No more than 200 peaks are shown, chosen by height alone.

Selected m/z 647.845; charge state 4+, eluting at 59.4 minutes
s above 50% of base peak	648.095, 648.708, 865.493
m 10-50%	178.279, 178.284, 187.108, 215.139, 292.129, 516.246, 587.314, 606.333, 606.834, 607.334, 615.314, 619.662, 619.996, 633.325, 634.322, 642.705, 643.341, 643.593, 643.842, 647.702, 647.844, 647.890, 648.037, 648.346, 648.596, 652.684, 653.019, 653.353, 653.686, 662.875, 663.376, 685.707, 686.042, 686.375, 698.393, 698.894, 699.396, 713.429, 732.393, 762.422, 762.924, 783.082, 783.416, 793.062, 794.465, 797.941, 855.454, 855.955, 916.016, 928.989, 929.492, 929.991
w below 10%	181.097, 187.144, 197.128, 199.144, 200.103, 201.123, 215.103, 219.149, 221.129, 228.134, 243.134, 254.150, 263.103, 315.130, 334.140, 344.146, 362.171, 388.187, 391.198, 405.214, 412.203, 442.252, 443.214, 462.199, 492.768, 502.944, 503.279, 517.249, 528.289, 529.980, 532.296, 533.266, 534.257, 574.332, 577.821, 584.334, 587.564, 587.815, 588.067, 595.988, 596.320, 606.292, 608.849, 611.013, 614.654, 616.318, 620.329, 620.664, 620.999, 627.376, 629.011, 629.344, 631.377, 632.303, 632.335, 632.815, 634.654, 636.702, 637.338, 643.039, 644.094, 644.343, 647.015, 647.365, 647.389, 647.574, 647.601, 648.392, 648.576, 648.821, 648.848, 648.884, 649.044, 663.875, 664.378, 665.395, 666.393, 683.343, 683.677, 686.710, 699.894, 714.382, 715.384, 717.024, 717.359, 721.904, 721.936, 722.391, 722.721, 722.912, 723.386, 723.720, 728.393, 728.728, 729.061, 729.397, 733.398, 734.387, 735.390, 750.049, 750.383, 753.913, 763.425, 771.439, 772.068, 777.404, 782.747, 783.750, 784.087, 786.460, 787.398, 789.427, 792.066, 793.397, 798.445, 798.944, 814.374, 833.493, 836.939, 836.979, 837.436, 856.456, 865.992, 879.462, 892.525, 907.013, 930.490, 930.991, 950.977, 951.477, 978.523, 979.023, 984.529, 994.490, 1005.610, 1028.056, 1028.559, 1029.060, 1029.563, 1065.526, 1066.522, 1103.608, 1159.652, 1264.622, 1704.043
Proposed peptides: {"EIYQVVFDAQALGVAHIKPGM(ox)TGK": "99%"}
PTMs: oxidation on M21; Molecular formula: C117H186N30O34S; Theoretical neutral mass: 2587.3468 Da; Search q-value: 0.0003; From protein: Uncharacterized peptidase YqhT (yqhT, P54518); Residues: 239-262; Residues the ladder does not order: E1-I2, H16-I17, P19-K24
Interpreted peaks: 187.11 y2-NH3, 199.14 internal-VV, 200.10 internal-AQ, 215.14 a2, 228.13 internal-QV, 243.13 b2, 263.10 internal-FD, 292.13 internal-YQ, 315.13 internal-DAQ, 334.14 internal-FDA, 362.17 internal-VFD, 388.19 b3-H2O, 391.20 internal-YQV, 405.21 internal-IYQ, 442.25 y13+++, 462.20 internal-FDAQ, 492.77 y9++, 516.25 b4-H2O, 517.25 b4-H2O iso1, 528.29 y10++, 532.30 y16+++, 534.26 b4, 574.33 y12-CH4SO++, 577.82 y11++, 587.31 y22++++, 587.56 y22++++ iso1, 587.82 y22++++ iso2, 588.07 y22++++ iso3, 606.29 y6, 606.33 y12++, 606.83 y12++ iso1, 607.33 y12++ iso2, 615.31 b5-H2O, 616.32 b5-H2O iso1, 619.66 y18+++, 620.00 y18+++ iso1, 620.33 y18+++ iso2, 620.66 y18+++ iso3, 633.33 b5, 643.34 parent-H2O++++, 643.59 parent-NH3++++, 643.84 parent-NH3++++ iso1, 644.09 parent-NH3++++ iso2, 644.34 parent-NH3++++ iso3, 647.84 parent++++, 648.10 parent++++ iso1, 648.35 parent++++ iso2, 648.60 parent++++ iso3, 652.68 y19+++, 653.02 y19+++ iso1, 653.35 y19+++ iso2, 653.69 y19+++ iso3, 662.88 y13++, 663.38 y13++ iso1, 663.88 y13++ iso2, 664.38 y13++ iso3, 666.39 y14-CH4SO++, 685.71 y20+++, 686.04 y20+++ iso1, 686.38 y20+++ iso2, 686.71 y20+++ iso3, 698.39 y14++, 698.89 y14++ iso1, 699.40 y14++ iso2, 699.89 y14++ iso3, 714.38 b6-H2O, 715.38 b6-H2O iso1, 728.39 y21+++, 728.73 y21+++ iso1, 729.06 y21+++ iso2, 729.40 y21+++ iso3, 732.39 b6, 733.40 b6 iso1, 734.39 y7, 735.39 y7 iso1, 753.91 y15-NH3++, 762.42 y15++, 762.92 y15++ iso1, 763.43 y15++ iso2, 782.75 y22+++, 783.08 y22+++ iso1, 783.42 y22+++ iso2, 783.75 y22+++ iso3, 789.43 y16-NH3++, 797.94 y16++, 798.45 y16++ iso1, 798.94 y16++ iso2, 855.45 y17++, 855.96 y17++ iso1, 856.46 y17++ iso2, 879.46 b7, 928.99 y18++, 929.49 y18++ iso1, 929.99 y18++ iso2, 930.49 y18++ iso3, 978.52 y19++, 979.02 y19++ iso1, 984.53 y9, 994.49 b8, 1028.06 y20++, 1028.56 y20++ iso1, 1029.06 y20++ iso2, 1029.56 y20++ iso3, 1065.53 b9, 1066.52 b9 iso1, 1264.62 b11

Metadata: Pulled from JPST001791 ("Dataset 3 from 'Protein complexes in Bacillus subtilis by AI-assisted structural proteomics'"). Species sampled: Bacillus subtilis subsp. subtilis str. 168. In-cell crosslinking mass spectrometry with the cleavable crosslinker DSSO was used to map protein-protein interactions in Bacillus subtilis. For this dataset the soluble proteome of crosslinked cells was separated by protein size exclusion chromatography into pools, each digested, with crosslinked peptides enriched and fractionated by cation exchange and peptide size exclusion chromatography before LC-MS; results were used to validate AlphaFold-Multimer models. Conditions of this sample: strain: 168; material: cells, soluble proteome; treatment: in-cell crosslinking with DSSO; extract: crosslinked peptides enriched by cation exchange and size exclusion chromatography. Digestion enzyme: trypsin. The measurements were made on Orbitrap Fusion Lumos.